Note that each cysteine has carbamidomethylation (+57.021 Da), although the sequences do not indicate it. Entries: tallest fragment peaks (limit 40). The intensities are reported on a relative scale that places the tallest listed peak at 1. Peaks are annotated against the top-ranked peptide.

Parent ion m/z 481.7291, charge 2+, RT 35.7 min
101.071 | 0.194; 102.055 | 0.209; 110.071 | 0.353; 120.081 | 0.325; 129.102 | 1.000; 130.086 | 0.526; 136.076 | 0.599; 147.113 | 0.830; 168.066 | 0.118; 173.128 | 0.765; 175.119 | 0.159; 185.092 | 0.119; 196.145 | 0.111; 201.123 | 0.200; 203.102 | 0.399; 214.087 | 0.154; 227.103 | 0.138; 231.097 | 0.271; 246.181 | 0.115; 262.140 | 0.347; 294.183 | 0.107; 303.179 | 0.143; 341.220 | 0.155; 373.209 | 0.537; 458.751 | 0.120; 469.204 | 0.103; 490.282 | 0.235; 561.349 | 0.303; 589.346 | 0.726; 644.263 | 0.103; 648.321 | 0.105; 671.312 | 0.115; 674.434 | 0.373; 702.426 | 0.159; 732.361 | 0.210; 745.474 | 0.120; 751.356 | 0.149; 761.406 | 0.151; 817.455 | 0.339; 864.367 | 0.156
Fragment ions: 102.055: Imm-E, 129.102: y1-H2O, 130.086: y1-NH3, 147.113: y1, 203.102: a2, 231.097: b2, 373.209: y3, 732.361: y6
Call: TELMDPEK (0.90)
Mods: none; Chemical formula: C40H67N9O16S; Monoisotopic mass: 961.4426 Da; Intensity explained: 35%; Backbone bonds with an ion: 3 of 7; Protein's organism: Cupriavidus metallidurans; Order not fixed by the main ion series: T1-E2, L3-D5, P6-E7

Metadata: Source organism: Cupriavidus metallidurans CH34. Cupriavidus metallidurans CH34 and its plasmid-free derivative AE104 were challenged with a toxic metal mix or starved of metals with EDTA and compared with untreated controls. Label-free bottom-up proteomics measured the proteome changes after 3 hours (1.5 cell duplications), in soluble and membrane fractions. Conditions of this sample: medium: Tris-buffered mineral salt medium with sodium gluconate. Digested with trypsin. Mass spectrometer: Orbitrap Exploris 480. Fragmentation method: HCD.